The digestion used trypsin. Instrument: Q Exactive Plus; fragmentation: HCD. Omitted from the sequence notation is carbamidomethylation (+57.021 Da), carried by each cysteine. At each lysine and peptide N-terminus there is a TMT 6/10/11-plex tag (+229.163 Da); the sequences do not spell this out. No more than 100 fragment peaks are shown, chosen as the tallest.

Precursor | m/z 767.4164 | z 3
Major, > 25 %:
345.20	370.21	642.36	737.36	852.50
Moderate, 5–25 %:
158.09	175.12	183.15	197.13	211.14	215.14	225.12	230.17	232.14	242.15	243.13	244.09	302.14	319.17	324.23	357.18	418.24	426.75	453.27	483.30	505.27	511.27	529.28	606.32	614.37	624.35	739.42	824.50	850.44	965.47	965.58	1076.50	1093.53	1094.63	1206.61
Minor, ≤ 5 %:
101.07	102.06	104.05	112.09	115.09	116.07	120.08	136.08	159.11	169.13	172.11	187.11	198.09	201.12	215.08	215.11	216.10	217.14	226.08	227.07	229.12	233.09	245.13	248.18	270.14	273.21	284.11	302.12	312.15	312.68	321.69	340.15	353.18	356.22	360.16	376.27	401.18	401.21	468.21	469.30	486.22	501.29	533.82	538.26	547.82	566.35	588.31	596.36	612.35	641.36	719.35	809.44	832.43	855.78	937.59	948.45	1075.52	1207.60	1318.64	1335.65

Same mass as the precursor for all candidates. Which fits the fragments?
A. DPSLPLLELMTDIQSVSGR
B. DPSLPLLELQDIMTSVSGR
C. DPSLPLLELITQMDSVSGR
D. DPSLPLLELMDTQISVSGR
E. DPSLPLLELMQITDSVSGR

The answer is B. Tally of matched b and y ions: 15 for A, 19 for B, 15 for C, 15 for D and 15 for E.

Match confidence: 0.99
Labelled peaks: y1+ (175.12) | y2+ (232.14) | y3+ (319.17) | y4+ (418.24) | y5+ (505.27) | y6+ (606.32) | y7+ (737.36) | y8+ (850.44) | y9+ (965.47) | y10+ (1093.53) | y11+ (1206.61) | y12+ (1335.65) | b1+ (345.20) | b3+ (529.28) | b4+ (642.36) | b5+ (739.42) | b6+ (852.50) | b7+ (965.58) | b8+ (1094.63) | y1-NH3+ (158.09) | y2-NH3+ (215.11) | y3-NH3+ (302.14) | y4-NH3+ (401.21) | y6-H2O+ (588.31) | y7-H2O+ (719.35) | y8-H2O+ (832.43) | y10-H2O+ (1075.52) | y10-NH3+ (1076.50) | y10-H2O++ (538.26) | y12-NH3+ (1318.64) | b3-H2O+ (511.27) | b4-H2O+ (624.35) | a3+ (501.29) | a4+ (614.37) | a6+ (824.50) | a7+ (937.59) | internal-SV-CO (159.11) | internal-LP-CO (183.15) | internal-SV (187.11) | internal-SL (201.12) | internal-LP (211.14) | internal-MT-H2O (215.08) | internal-LE-CO (215.14) | internal-QD-CO (216.10) | internal-IM-CO (217.14) | internal-LE-H2O (225.12) | internal-DI (229.12) | internal-MT (233.09) | internal-LQ (242.15) | internal-LE (243.13) | internal-QD (244.09) | internal-IM (245.13) | internal-LPL (324.23) | internal-LLE (356.22) | internal-LQD (357.18) | internal-DIM (360.16) | internal-PLLE (453.27) | internal-LLEL (469.30) | internal-ELQD (486.22) | internal-PLLEL (566.35) | imm(Q) (101.07) | imm(E) (102.06) | imm(M) (104.05) | imm(R-NH3) (112.09) | whole tag (230.17)